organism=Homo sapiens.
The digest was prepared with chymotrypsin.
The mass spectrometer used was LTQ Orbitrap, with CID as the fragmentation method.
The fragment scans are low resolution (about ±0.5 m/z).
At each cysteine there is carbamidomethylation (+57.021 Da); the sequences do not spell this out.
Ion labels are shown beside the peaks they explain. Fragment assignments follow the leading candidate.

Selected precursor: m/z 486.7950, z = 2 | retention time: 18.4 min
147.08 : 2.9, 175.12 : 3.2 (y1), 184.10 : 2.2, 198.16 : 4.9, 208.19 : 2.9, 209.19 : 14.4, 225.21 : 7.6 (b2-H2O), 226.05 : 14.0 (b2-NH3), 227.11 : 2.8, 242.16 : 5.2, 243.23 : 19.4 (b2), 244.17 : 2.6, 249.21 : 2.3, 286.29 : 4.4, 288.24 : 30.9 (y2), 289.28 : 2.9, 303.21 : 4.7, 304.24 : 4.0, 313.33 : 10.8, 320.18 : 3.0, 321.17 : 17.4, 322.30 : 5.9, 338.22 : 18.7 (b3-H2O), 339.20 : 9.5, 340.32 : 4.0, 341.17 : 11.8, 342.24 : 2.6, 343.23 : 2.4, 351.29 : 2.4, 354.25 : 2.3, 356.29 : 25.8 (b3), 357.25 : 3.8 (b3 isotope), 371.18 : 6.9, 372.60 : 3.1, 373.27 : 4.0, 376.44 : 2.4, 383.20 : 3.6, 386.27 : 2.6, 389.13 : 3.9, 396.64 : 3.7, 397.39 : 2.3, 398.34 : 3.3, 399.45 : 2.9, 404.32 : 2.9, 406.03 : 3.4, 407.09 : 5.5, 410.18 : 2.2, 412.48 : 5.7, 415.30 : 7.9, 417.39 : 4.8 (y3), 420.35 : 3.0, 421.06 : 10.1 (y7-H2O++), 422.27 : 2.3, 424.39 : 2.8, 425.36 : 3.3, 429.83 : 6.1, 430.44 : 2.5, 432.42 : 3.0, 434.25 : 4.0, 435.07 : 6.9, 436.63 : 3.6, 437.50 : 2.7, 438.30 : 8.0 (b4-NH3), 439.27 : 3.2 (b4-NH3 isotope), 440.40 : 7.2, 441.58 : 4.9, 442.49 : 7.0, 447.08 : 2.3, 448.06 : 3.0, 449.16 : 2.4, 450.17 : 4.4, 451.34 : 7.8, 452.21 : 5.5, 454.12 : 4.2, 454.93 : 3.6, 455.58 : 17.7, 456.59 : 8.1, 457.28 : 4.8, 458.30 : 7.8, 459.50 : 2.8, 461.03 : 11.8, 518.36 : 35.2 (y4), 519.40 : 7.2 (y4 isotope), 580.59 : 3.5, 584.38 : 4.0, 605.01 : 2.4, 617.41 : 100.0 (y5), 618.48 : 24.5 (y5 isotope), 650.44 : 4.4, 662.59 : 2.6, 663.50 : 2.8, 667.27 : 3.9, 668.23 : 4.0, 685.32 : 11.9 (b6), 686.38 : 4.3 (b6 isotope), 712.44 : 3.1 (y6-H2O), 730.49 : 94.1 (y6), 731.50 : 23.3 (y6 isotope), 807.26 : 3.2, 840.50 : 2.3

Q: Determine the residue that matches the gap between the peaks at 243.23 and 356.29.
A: A gap of 113.06 fits leucine or isoleucine (L/I), residue mass 113.08.

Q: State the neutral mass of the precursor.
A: 971.575 Da. Working: subtract the proton mass 1.00728 from the m/z, then multiply by 2.

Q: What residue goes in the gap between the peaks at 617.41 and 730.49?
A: The observed gap, 113.08, agrees with the residue mass of leucine or isoleucine (L/I), 113.08.

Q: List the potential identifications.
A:
#1 NKLVTELR (confidence 99%)

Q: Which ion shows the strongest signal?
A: The peak at m/z 617.41 belongs to y5, i.e. the last 5 residues (VTELR), charge 1+.

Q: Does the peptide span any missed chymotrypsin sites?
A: 2, after L3 and L7.

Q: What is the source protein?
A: Apolipoprotein B-100 (APOB, P04114), residues 349 to 356.